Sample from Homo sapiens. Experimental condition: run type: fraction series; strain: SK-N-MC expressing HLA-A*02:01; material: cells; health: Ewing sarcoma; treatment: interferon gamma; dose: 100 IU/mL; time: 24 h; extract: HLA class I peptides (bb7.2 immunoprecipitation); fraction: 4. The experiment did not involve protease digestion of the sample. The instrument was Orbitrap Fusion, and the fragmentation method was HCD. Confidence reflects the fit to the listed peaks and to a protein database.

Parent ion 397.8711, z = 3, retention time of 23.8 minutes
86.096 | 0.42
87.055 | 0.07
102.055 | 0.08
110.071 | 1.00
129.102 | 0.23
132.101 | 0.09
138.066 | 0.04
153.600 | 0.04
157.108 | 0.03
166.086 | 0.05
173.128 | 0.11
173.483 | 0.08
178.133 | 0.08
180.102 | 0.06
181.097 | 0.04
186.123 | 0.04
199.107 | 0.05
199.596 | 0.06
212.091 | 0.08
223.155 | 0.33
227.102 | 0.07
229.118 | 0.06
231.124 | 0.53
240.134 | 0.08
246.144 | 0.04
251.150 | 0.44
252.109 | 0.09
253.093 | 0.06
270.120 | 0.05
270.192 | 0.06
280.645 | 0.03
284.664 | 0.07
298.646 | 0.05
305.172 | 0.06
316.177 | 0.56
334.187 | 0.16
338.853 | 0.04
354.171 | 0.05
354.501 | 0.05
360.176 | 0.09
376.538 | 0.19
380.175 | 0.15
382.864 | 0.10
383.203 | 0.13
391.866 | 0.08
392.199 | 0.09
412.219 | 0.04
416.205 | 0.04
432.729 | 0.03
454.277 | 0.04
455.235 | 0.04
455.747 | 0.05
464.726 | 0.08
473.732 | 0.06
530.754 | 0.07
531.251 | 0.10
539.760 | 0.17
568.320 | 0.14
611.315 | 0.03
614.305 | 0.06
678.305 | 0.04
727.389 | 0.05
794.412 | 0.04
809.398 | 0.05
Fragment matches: imm. L/I at 86.096; imm. N at 87.055; imm. E at 102.055; imm. H at 110.071; y1 at 132.101; internal-GK at 186.123; internal-PE-CO at 199.107; b3(2+) at 199.596; a2 at 223.155; internal-PE at 227.102; y2-NH3 at 229.118; y2 at 246.144; b2 at 251.150; internal-HN at 252.109; y5(2+) at 284.664; b3-CH4SO at 334.187; precursor-CH4SO(3+) at 376.538; b3-H2O at 380.175; y3 at 383.203; precursor-H2O(3+) at 391.866; precursor-H2O(3+)+i at 392.199; internal-PEGK at 412.219; b8-H2O(2+) at 464.726; b8(2+) at 473.732; b9(2+) at 530.754; y5 at 568.320; y7 at 794.412; b7 at 809.398
Rank 1: HLM[+15.9949]PEGKHNL
Confidence: firm
Mods: oxidation on M3
Chemical formula: C51H82N16O15S
Theoretical neutral mass: 1190.5866 Da
Intensity explained: 56%
Bond coverage: 6 of 9
Taxon: Homo sapiens
Neutral mass: 1190.591 Da
Residues the ladder does not order: H1-L2, P4-E5, G6-K7